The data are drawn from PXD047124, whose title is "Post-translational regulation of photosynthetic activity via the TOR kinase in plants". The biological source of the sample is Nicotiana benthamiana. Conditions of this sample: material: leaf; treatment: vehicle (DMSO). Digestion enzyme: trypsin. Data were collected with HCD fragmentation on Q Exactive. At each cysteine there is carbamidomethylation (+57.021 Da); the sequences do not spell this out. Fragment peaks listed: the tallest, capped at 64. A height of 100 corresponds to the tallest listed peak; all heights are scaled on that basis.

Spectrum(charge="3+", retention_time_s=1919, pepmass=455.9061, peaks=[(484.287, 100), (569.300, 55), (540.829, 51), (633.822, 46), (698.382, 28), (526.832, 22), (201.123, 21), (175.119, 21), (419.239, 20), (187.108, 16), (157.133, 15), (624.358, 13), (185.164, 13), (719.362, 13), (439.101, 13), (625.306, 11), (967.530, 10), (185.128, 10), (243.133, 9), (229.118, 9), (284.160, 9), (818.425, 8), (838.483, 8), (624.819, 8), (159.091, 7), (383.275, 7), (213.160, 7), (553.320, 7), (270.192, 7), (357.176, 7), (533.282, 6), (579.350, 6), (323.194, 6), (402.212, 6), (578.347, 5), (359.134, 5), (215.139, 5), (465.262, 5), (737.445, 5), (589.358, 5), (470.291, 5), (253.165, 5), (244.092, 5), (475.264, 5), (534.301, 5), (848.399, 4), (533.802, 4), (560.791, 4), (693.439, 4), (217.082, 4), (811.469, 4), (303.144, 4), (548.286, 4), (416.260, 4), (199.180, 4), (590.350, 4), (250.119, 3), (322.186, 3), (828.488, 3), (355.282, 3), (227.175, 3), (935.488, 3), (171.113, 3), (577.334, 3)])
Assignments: 159.091 imm(W), 175.119 y1, 201.123 a2, 229.118 b2, 322.186 y2, 402.212 y3-NH3, 419.239 y3, 533.282 y4, 548.286 b4, 560.791 y8-NH3++, 569.300 y8++, 624.819 y9-H2O++, 625.306 y9-NH3++, 633.822 y9++, 719.362 y5, 818.425 y6
Rank 1: VEYRVWNPFR - 99%
PTMs: none | Theoretical neutral mass: 1364.6990 Da | Precursor mass error: -1.8 ppm | Explained intensity: 34% | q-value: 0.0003 | Residues whose order the peaks leave open: Y3-R4